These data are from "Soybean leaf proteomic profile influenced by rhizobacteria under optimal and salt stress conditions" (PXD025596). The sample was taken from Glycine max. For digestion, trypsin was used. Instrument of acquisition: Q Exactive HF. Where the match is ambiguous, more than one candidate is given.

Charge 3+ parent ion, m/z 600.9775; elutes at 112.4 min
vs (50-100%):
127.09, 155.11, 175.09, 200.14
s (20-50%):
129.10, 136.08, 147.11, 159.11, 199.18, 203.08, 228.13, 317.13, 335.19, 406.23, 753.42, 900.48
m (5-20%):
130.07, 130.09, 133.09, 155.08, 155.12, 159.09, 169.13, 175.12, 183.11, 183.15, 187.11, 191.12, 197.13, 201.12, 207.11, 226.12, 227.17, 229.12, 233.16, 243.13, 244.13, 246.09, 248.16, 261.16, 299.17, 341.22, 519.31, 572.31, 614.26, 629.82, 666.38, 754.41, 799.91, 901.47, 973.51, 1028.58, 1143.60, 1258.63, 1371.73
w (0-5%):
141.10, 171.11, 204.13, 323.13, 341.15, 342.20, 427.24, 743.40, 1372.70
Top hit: AMNLLDDKFSFLASTK - 99%
Mass error: -1.2 ppm
Intensity explained: 41%
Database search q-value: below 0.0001
Stretches of unproven order: A1-M2
Fragment assignments: 129.10 -> y1-H2O | 130.09 -> y1-NH3 | 147.11 -> y1 | 175.09 -> a2 | 203.08 -> b2 | 248.16 -> y2 | 317.13 -> b3 | 335.19 -> y3 | 341.22 -> NLL internal | 342.20 -> LLD internal | 406.23 -> y4 | 519.31 -> y5 | 572.31 -> y10^2 | 629.82 -> y11^2 | 666.38 -> y6 | 753.42 -> y7 | 799.91 -> y14^2 | 900.48 -> y8 | 1028.58 -> y9 | 1143.60 -> y10 | 1258.63 -> y11 | 1371.73 -> y12